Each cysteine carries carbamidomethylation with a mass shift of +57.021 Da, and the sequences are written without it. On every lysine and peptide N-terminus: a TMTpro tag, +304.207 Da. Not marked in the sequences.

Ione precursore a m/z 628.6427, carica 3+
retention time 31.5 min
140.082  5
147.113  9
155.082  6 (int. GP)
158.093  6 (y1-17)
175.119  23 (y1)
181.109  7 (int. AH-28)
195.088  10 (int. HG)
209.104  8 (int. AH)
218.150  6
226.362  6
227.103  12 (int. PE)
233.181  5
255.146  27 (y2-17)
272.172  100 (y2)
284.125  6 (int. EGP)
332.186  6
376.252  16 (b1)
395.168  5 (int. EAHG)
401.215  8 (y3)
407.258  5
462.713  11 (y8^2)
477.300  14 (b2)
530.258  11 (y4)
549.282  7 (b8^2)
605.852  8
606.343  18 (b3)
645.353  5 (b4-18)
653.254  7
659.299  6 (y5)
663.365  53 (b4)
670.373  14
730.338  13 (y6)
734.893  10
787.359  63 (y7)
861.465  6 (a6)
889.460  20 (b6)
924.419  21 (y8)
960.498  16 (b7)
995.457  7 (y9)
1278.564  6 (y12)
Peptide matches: {"ATEGPEAHGAEEEPR": "near certain"}
PTMs: only the fixed ones | Theoretical neutral mass: 1882.8982 Da | Precursor error: +4.3 ppm | Share of listed intensity explained: 86% | Cleavages seen: 13 of 14 | Protein match: STE20-like serine/threonine-protein kinase (Slk, O08815) | Taxon: Rattus norvegicus | Measured neutral mass: 1882.906 Da

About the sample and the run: The specimen is from Rattus norvegicus. Experimental condition: material: whole brain. Proteins were cut into peptides with trypsin. Acquisition details: instrument Orbitrap Fusion, fragmentation HCD.